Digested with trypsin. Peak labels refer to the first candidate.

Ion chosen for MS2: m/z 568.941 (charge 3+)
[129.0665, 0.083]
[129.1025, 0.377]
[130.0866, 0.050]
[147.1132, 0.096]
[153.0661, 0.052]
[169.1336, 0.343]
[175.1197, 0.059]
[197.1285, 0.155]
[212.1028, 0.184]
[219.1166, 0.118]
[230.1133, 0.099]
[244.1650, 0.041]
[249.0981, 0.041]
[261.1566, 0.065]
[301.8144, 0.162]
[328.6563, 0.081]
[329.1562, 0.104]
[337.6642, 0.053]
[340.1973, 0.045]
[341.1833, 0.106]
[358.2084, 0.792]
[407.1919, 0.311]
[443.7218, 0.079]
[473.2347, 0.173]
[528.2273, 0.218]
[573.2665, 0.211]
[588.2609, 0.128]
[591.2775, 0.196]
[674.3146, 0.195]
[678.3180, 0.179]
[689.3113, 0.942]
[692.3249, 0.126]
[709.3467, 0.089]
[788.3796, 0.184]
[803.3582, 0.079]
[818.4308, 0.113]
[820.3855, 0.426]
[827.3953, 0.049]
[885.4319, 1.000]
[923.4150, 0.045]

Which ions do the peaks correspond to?
147.1132 y1, 261.1566 y2, 358.2084 y3, 473.2347 y4, 588.2609 y5, 689.3113 y6, 788.3796 y7, 885.4319 y8, 407.1919 b3, 591.2775 b5, 692.3249 b6, 820.3855 b7, 674.3146 b12(2+), 129.1025 y1-H2O, 130.0866 y1-NH3, 340.1973 y3-H2O, 341.1833 y3-NH3, 573.2665 b5-H2O, 337.6642 b6-H2O(2+), 803.3582 b7-NH3, 169.1336 int(PV-CO), 197.1285 int(PV), 212.1028 int(PN), 230.1133 int(TQ), 528.2273 int(PVTDD)

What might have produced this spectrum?
KYDPSTQPVTDDPNK
Estimated confidence: very high, 99%
Also possible: nothing close

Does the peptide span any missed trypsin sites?
missed=1; after K1.

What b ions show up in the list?
b3, b5, b6, b7 and b12.